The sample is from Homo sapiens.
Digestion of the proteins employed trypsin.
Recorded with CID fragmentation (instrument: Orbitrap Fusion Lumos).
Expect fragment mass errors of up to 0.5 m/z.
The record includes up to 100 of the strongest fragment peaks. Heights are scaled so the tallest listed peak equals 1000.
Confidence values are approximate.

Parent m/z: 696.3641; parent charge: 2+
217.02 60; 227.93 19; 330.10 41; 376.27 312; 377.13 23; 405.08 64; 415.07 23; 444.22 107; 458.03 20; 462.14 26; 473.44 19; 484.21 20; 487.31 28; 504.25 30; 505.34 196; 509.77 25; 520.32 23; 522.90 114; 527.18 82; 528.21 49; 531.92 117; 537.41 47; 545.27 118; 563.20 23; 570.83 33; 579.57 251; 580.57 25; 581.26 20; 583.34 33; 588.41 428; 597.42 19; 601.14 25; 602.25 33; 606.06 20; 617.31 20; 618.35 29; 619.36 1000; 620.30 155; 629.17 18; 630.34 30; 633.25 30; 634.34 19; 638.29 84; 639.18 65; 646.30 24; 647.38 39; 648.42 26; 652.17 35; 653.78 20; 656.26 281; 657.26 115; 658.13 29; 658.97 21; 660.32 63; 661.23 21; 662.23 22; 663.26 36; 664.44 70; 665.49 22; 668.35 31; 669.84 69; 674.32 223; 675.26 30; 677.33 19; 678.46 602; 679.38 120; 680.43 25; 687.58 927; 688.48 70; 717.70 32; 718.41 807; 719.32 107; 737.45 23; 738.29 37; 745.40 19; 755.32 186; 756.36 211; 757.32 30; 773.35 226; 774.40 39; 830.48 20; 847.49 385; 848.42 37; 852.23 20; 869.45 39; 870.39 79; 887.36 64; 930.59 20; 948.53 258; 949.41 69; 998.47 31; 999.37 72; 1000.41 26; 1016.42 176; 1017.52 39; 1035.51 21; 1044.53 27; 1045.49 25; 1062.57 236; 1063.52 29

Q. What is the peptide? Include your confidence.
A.
1) SEINTEVNEK[TMT6plex] [confident]

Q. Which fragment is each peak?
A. 376.27: y1; 505.34: y2; 619.36: y3; 718.41: y4; 847.49: y5; 948.53: y6; 1062.57: y7; 531.92: y7++; 588.41: y8++; 217.02: b2; 330.10: b3; 444.22: b4; 545.27: b5; 674.32: b6; 773.35: b7; 887.36: b8; 1016.42: b9; 487.31: y2-H2O; 930.59: y6-H2O; 1044.53: y7-H2O; 522.90: y7-H2O++; 579.57: y8-H2O++; 527.18: b5-H2O; 656.26: b6-H2O; 755.32: b7-H2O; 756.36: b7-NH3; 869.45: b8-H2O; 870.39: b8-NH3; 998.47: b9-H2O; 999.37: b9-NH3; 646.30: a6; 687.58: precursor-H2O++; 377.13: y1 iso1; 620.30: y3 iso1; 675.26: b6 iso1; 719.32: y4 iso1; 757.32: b7-NH3 iso1; 774.40: b7 iso1; 848.42: y5 iso1; 949.41: y6 iso1; 1000.41: b9-NH3 iso1; 1017.52: b9 iso1; 1063.52: y7 iso1

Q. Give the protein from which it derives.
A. Centrosomal protein of 97 kDa (CEP97, Q8IW35), residues 469 to 478.

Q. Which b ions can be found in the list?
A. b2, b3, b4, b5, b6, b7, b8 and b9.

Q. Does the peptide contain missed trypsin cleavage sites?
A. Zero missed sites.

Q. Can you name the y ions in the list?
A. y1, y2, y3, y4, y5, y6, y7 and y8.